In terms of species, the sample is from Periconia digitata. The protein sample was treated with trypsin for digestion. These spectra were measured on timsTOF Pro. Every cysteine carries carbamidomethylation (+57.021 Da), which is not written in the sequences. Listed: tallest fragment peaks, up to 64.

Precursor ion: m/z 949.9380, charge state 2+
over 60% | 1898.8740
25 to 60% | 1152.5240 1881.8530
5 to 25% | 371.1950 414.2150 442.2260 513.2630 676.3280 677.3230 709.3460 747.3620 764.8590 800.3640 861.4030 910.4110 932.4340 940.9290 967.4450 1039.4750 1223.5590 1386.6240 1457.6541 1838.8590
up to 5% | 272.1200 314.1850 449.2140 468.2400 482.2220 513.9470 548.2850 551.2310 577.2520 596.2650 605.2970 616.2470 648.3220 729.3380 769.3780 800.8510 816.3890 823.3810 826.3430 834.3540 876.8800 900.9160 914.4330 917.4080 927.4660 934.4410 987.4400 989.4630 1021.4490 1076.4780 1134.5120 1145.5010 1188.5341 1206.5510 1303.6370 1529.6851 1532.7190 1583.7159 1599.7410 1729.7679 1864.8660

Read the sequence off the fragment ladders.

The precursor sits at m/z 949.9380 with charge 2+, so the neutral mass is 1897.861 Da.

y series (read from the C-terminus; start 19.018, water plus a proton):
y(n) 482.2220: +463.2042 = a stretch that the mass alone does not identify
y(n) 596.2650: +114.0430 = N
y(n) 709.3460: +113.0810 = L/I
y(n) 823.3810: +114.0350 = N
y(n) 910.4110: +87.0300 = S
y(n) 967.4450: +57.0340 = G
y(n) 1152.5240: +185.0790 = tentatively A + N, or G + Q, order unknown
y(n) 1223.5590: +71.0350 = A
y(n) 1386.6240: +163.0650 = Y
y(n) 1457.6541: +71.0301 = A
y(n) 1599.7410: +142.0869 = a mass that would fit A + A
From: last y ion; to: whole peptide (MH+); difference: 299.13 = a stretch that the mass alone does not identify

b ladder, read from the N-terminal end, beginning with a proton (1.007):
b(n) 371.1950: +370.1877 = a stretch that the mass alone does not identify
b(n) 442.2260: +71.0310 = A
b(n) 513.2630: +71.0370 = A
b(n) 676.3280: +163.0650 = Y
b(n) 747.3620: +71.0340 = A
b(n) 861.4030: +114.0410 = N
b(n) 932.4340: +71.0310 = A
b(n) 989.4630: +57.0290 = G
b(n) 1076.4780: +87.0150 = S

From b 371.1950, y 1599.7410 and the neutral mass: 71.06 = A

Partial sequence: (299.13 Da)AAAYANAGSNLN(463.2042 Da). Read L as L or I.

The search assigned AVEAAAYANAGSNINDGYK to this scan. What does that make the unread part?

299.13: AVE, 299.148 by calculation
463.2042: DGYK, 463.207 by calculation
Whole peptide: calculated 1897.881 Da, measured 1897.861.

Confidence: 0.99
Annotated peaks: 482.2220 y4+; 596.2650 y5+; 709.3460 y6+; 823.3810 y7+; 910.4110 y8+; 967.4450 y9+; 1152.5240 y11+; 1223.5590 y12+; 1386.6240 y13+; 1457.6541 y14+; 729.3380 y14++; 764.8590 y15++; 1599.7410 y16+; 800.3640 y16++; 914.4330 y18++; 371.1950 b4+; 442.2260 b5+; 513.2630 b6+; 676.3280 b7+; 747.3620 b8+; 861.4030 b9+; 932.4340 b10+; 989.4630 b11+; 1076.4780 b12+; 1303.6370 b14+; 1532.7190 b16+; 1021.4490 y10-NH3+; 1134.5120 y11-H2O+; 1206.5510 y12-NH3+; 940.9290 precursor-H2O++; 1898.8740 precursor+